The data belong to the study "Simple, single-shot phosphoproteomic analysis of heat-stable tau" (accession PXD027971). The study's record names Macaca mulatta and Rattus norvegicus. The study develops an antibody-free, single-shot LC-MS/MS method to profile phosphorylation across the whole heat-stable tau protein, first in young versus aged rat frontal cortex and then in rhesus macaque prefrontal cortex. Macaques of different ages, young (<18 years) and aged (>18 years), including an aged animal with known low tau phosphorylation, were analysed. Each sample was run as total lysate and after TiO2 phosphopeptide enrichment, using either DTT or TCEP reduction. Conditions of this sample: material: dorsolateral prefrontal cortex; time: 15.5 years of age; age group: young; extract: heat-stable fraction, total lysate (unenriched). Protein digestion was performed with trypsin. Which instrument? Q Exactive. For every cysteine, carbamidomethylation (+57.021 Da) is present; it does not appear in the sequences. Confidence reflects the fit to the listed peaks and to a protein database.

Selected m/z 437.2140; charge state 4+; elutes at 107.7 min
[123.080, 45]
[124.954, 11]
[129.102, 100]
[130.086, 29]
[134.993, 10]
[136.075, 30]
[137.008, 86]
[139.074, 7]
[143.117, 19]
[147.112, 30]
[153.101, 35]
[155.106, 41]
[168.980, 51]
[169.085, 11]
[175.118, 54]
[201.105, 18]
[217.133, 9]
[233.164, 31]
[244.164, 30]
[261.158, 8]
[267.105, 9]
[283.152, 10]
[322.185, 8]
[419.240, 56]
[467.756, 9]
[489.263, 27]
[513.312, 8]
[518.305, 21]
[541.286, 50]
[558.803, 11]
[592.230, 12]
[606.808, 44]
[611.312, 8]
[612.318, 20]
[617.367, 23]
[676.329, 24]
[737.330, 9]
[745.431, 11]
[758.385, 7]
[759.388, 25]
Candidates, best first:
1) SGSCTHPHHQVVPFR, probability 0.99
Modified residues: only the fixed ones
Calculated monoisotopic mass: 1744.8216 Da
Mass error: +3.0 ppm
Explained intensity: 18%
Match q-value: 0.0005
Order not fixed by the main ion series: S1-H6, P7-H9
Ion assignments: y1 = 175.118; y2 = 322.185; y3 = 419.240; y4 = 518.305; y5 = 617.367; y6 = 745.431; y9++ = 558.803